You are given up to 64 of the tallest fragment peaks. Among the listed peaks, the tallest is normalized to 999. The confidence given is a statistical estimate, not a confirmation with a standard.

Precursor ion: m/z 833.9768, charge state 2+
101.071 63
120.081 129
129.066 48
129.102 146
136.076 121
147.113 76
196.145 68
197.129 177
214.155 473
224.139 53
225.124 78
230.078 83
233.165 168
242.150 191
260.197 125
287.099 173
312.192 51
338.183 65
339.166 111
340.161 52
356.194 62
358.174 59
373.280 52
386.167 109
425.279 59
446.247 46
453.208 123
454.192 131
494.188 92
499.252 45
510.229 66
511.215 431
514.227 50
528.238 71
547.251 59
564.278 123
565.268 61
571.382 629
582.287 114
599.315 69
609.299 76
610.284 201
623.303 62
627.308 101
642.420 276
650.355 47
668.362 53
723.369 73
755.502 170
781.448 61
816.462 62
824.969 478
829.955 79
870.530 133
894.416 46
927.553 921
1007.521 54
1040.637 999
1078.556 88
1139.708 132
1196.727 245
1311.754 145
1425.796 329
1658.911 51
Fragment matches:
147.113: y1 +K
260.197: y2 +L
373.280: y3 +I
571.382: y5 +PT
642.420: y6 +A
755.502: y7 +I
870.530: y8 +D
927.553: y9 +G
1040.637: y10 +L
1139.708: y11 +V
1196.727: y12 +G
1311.754: y13 +D
1425.796: y14 +N
242.150: b2 +QI
356.194: b3 +N
528.238: b5 +DG
627.308: b6 +V
129.102: y1-H2O
224.139: b2-H2O
225.124: b2-NH3
338.183: b3-H2O
339.166: b3-NH3
453.208: b4-H2O
454.192: b4-NH3
510.229: b5-H2O
511.215: b5-NH3
609.299: b6-H2O
610.284: b6-NH3
723.369: b7-NH3
1007.521: b10-H2O
1078.556: b11-H2O
101.071: a1
214.155: a2
599.315: a6
824.969: precursor-H2O++
230.078: int ND
287.099: int NDG
312.192: int PTI
386.167: int NDGV
425.279: int PTIL
Top hit: QINDGVLGDIAPTILK, probability 99%
Modifications: none; Elemental formula: C74H127N19O24; Calculated monoisotopic mass: 1665.9301 Da; Mass error: +5.3 ppm; Matched intensity: 81%; Source protein: 2,3-bisphosphoglycerate-independent phosphoglycerate mutase (gpmI, F0RAR1); Protein positions: 474-489; Organism: Cellulophaga lytica; Observed mass: 1665.939 Da; Residues whose order the peaks leave open: Q1-I2, P12-T13

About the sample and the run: Species listed for the study: Cellulophaga lytica and Pseudosulfitobacter pseudonitzschiae. Recorded for this sample: material: cells from agar colonies; medium: RMAR agar (1.2% agar). The peptides result from digestion with trypsin. Fragmentation was carried out by HCD, with Orbitrap Exploris 480 as the instrument.